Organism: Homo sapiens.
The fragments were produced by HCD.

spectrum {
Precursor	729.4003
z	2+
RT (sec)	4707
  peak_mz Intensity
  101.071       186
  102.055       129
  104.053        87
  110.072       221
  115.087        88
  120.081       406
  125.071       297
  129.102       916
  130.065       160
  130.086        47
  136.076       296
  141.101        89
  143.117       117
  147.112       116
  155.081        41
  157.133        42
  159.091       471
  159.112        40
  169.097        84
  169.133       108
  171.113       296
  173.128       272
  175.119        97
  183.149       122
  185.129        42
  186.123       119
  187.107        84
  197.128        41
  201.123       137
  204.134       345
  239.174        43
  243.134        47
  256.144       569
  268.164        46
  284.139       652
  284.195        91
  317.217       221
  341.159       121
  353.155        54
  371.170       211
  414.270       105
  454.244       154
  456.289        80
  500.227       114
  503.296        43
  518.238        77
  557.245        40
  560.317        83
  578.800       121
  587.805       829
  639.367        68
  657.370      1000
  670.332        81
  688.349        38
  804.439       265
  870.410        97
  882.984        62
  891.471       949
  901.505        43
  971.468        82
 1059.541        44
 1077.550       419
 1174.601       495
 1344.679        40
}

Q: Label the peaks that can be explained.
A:
147.112	y1 +K
204.134	y2 +G
317.217	y3 +L
503.296	y4 +W
560.317	y5 +G
657.370	y6 +P
804.439	y7 +F
891.471	y8 +S
1077.550	y9 +W
1174.601	y10 +P
587.805	y10^2
171.113	b2 +IG
284.195	b3 +L
129.102	y1-H2O
130.086	y1-NH3
186.123	y2-H2O
187.107	y2-NH3
1059.541	y9-H2O
578.800	y10-H2O^2
143.117	a2
155.081	internal PG
256.144	internal PW-CO
268.164	internal GLP
284.139	internal PW
341.159	internal PGW
371.170	internal PWS
454.244	internal GLPW
518.238	internal PWSF
120.081	Imm-F
159.091	Imm-W

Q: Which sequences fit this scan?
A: IGLPWSFPGWLGK
Est. probability: 99%

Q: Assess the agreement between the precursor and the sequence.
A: m/z calculated: 729.4006. Resulting error: -0.5 ppm.

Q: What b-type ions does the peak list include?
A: b2 and b3.

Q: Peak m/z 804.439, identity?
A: For m/z 804.439, the assignment is y7: the last 7 residues (FPGWLGK), charge 1+.